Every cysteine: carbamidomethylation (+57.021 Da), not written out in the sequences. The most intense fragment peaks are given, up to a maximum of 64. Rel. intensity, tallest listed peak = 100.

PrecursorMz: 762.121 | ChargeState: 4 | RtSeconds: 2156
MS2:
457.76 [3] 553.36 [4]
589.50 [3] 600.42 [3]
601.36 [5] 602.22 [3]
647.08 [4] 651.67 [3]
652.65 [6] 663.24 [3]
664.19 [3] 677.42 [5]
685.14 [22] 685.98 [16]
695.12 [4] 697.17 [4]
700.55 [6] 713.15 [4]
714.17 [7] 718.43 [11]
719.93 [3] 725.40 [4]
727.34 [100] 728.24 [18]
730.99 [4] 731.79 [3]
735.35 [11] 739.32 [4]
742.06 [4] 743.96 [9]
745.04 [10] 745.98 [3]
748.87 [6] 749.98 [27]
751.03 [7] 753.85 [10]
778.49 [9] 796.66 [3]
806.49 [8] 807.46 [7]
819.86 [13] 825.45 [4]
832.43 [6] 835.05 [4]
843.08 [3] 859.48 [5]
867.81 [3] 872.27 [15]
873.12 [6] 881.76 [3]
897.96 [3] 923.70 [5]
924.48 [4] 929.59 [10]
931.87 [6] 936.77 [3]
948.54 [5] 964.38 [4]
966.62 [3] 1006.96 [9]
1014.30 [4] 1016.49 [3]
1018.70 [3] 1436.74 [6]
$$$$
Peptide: FINDVENVENEMLEGIVDAHPDYVKR (firm, 99%)
Modified residues: none | Molecular formula: C133H205N35O45S | Monoisotopic mass: 3044.4550 Da | Backbone bonds with an ion: 8 of 25 | Precursor neutral mass: 3044.455 Da | Residues the ladder does not order: F1-I2, N3-V5, V8-N10, E14-R26
Fragment ions: b5 (589.50) | b6 (718.43) | y13^2+ (749.98) | y14^2+ (806.49) | y21^3+ (819.86) | b7 (832.43) | y15^2+ (872.27) | y24^3+ (929.59) | y16^2+ (936.77)

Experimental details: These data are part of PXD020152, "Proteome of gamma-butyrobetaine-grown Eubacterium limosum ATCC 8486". Origin (species): Eubacterium limosum. The sample: strain: ATCC 8486; genome: CP019962.1; material: cells; treatment: gamma-butyrobetaine as growth substrate; dose: 50 mM; medium: defined anaerobic low salt medium. Proteins were cut into peptides with trypsin. The measurements were made on Orbitrap Fusion. Expect fragment mass errors of up to 0.5 m/z.